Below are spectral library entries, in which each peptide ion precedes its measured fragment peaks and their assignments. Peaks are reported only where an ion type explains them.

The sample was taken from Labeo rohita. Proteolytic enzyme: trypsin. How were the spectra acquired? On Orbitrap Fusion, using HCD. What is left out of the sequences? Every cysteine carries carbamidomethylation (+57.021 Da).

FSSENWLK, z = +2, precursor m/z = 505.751
102.05 3 E immonium
120.08 100 F immonium
129.10 16 y1-H2O
130.08 9 y1-NH3
147.11 17 y1
159.09 19 W immonium
207.11 30 a2
217.10 3 b2-H2O
235.11 9 b2
260.20 5 y2
304.13 2 b3-H2O
331.12 4 internal SEN
446.27 6 y3
517.20 4 internal SENW
560.31 7 y4
689.36 7 y5
776.39 28 y6
845.41 3 y7-H2O
863.42 33 y7
Estimated confidence: secure, 99%